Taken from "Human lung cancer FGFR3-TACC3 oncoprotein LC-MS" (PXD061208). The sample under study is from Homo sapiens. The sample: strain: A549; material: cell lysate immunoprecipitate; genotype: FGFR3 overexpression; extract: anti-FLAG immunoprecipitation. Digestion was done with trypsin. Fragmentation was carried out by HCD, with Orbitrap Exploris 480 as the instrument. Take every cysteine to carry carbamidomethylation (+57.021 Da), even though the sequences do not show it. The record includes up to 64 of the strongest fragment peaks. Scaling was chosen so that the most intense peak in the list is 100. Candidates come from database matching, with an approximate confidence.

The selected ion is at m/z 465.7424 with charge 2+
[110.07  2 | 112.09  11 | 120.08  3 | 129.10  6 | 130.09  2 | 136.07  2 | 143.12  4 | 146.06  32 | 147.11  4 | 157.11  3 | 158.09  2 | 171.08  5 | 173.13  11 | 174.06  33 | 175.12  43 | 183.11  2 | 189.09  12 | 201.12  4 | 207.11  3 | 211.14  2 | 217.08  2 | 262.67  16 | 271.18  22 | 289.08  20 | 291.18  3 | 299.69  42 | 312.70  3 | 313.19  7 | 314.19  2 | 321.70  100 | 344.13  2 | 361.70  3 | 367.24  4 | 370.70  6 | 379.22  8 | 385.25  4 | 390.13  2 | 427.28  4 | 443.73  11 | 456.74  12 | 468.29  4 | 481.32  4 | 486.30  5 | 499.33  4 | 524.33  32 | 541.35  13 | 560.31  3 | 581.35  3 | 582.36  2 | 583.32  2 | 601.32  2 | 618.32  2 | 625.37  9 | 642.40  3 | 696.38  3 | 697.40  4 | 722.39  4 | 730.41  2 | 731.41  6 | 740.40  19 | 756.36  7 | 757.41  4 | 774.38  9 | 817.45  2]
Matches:
1. (ac)-MDTPLRR - 0.98
Modified residues: acetylation on the N-terminus
Bonds covered: 4 of 6
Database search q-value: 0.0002
Organism: Homo sapiens
Measured neutral mass: 929.470 Da
Residues whose order the peaks leave open: P4-R6
Peak assignments:
  112.09 R-NH3 immonium
  146.06 a1
  157.11 y1-H2O
  158.09 y1-NH3
  174.06 b1
  175.12 y1
  189.09 internal DT-CO
  211.14 internal PL
  217.08 internal DT
  262.67 y4-NH3^2
  271.18 y4^2
  289.08 b2
  312.70 y5-H2O^2
  313.19 y5-NH3^2
  314.19 y2-NH3
  321.70 y5^2
  367.24 internal PLR
  370.70 y6-NH3^2
  379.22 y6^2
  390.13 b3
  427.28 y3-NH3
  456.74 precursor-H2O^2
  468.29 internal TPLR
  524.33 y4-NH3
  541.35 y4
  625.37 y5-NH3
  642.40 y5
  740.40 y6-NH3
  756.36 b6